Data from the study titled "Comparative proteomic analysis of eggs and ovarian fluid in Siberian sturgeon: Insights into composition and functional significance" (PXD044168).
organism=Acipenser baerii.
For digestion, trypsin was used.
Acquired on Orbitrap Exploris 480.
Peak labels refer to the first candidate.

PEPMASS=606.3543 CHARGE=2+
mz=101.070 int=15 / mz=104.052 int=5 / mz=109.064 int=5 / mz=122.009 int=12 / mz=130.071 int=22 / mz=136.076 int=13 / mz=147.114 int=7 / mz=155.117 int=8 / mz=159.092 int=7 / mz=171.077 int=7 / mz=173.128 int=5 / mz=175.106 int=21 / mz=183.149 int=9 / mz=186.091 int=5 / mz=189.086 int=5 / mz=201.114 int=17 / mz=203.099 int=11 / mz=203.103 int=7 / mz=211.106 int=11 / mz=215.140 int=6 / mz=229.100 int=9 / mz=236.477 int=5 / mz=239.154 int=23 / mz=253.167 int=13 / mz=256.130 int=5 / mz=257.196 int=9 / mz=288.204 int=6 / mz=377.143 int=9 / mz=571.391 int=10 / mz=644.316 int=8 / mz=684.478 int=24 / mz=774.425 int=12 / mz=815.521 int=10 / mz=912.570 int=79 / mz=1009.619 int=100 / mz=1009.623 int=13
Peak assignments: y2 = 288.20, y5 = 571.39, y6 = 684.48, y7 = 815.52, y8 = 912.57, y9 = 1009.62, immonium M = 104.05
Ranked matches: {"AMPPMLALVLR": "near certain"}
PTMs: none | Chemical formula: C55H98N14O12S2 | Calculated mass: 1210.6930 Da | Precursor error: +0.9 ppm | Matched intensity: 27% | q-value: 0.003